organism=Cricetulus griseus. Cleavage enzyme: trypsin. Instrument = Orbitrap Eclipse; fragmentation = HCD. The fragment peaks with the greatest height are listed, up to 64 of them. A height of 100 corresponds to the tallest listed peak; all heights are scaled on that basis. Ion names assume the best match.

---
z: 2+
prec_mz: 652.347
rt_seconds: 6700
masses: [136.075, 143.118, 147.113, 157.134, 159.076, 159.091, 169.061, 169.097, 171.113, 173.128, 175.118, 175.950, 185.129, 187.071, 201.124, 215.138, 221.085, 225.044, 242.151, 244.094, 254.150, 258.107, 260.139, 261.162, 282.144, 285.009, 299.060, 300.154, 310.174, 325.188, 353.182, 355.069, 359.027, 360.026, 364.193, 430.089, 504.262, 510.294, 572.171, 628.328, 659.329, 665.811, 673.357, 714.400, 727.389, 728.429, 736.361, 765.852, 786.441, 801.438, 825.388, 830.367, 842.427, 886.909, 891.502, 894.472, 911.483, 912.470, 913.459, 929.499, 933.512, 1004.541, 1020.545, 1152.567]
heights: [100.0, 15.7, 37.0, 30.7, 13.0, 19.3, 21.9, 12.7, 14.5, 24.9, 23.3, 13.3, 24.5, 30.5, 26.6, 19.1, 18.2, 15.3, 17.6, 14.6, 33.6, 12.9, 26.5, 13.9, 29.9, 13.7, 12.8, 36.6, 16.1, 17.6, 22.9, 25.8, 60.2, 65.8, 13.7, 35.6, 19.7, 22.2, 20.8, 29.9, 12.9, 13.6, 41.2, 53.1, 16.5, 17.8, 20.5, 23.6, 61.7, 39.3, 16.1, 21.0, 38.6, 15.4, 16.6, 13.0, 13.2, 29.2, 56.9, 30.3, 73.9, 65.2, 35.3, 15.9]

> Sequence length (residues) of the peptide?
11 residues in total.

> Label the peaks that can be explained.
Y immonium 136.075; y1 147.113; a2 159.076; b2-H2O 169.061; b2 187.071; int. GIA 242.151; b3-H2O 282.144; b3 300.154; y2 310.174; b4-H2O 353.182; y4 510.294; y5 673.357; y6 786.441; y7 933.512; y8 1004.541

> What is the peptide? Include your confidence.
EGIAFLYSLYK
Probability: 0.99